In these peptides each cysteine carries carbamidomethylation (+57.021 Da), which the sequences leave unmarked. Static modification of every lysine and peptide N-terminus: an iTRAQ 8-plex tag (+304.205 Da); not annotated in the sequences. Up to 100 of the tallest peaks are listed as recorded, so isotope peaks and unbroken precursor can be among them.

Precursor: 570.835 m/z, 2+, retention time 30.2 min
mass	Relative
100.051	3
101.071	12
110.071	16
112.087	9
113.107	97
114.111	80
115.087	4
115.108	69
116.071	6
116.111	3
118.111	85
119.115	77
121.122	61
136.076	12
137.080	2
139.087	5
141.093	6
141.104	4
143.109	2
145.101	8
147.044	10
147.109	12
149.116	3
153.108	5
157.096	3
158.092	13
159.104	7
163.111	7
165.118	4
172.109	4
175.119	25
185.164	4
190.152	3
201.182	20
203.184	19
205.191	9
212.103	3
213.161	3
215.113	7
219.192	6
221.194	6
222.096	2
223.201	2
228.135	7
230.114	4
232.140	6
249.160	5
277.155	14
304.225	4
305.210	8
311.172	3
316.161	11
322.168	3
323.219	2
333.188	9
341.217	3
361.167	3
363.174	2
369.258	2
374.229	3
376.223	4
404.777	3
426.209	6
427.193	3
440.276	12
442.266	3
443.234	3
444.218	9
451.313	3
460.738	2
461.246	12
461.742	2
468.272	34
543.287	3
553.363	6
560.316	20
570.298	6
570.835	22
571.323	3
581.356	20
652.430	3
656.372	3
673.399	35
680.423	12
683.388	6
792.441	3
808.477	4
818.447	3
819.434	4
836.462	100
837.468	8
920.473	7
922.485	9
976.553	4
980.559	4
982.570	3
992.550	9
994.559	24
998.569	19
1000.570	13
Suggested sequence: YLVQTGR
Est. probability: 0.99
Molecular formula: C44[13C]7H85N14[15N]O14
Monoisotopic mass: 1139.6606 Da
Matched intensity: 61%
Residues whose order the peaks leave open: none
What each peak is: 101.071 [Imm-Q], 112.087 [Imm-R-NH3], 113.107 [reporter], 114.111 [reporter], 115.108 [reporter], 116.111 [reporter], 118.111 [reporter], 119.115 [reporter], 121.122 [reporter], 136.076 [Imm-Y], 137.080 [Imm-Y iso1], 158.092 [y1-NH3], 175.119 [y1], 215.113 [y2-NH3], 232.140 [y2], 316.161 [y3-NH3], 333.188 [y3], 341.217 [int. LVQ], 440.276 [a1], 442.266 [int. LVQT], 443.234 [y4-H2O], 444.218 [y4-NH3], 461.246 [y4], 468.272 [b1], 543.287 [y5-NH3], 553.363 [a2], 560.316 [y5], 570.835 [parent++], 581.356 [b2], 652.430 [a3], 656.372 [y6-NH3], 673.399 [y6], 680.423 [b3]

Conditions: The sample originates from Capra hircus. Sample details: strain: Anhui white goat; material: ovary; itraq mix: prepubertal and pubertal ovaries. Peptides were produced with trypsin as the protease. MS used: Q Exactive HF.